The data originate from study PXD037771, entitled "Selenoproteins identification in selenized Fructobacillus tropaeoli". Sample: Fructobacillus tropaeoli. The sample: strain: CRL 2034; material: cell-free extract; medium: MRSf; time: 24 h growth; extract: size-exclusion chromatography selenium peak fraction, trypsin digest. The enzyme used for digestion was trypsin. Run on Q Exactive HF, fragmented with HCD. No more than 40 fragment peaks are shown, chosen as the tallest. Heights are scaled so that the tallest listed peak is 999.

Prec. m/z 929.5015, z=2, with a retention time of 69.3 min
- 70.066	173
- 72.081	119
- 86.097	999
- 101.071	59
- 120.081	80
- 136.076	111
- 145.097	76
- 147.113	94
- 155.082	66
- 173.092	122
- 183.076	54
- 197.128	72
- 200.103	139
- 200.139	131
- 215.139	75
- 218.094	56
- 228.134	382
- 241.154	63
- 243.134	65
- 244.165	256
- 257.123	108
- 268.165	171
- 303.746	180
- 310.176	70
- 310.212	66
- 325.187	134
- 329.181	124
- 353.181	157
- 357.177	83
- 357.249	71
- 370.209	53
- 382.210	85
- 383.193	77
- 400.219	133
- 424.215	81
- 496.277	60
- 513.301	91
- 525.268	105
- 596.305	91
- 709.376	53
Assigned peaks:
86.10,immonium L/I
244.17,y2
70.07,immonium P
353.18,b4-NH3
200.10,b2
72.08,immonium V
136.08,immonium Y
257.12,b3
147.11,y1
424.22,b5-NH3
357.25,y3
101.07,a1
183.08,b2-NH3
709.38,y13²⁺
370.21,b4
Call: QAGLAYEDEAGIVALLPK [strong]
PTMs: none; Error: +0.0 ppm; Backbone bonds with an ion: 7 of 17; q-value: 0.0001; Protein's organism: Fructobacillus tropaeoli; Order not fixed by the main ion series: Q1-A2, Y6-L15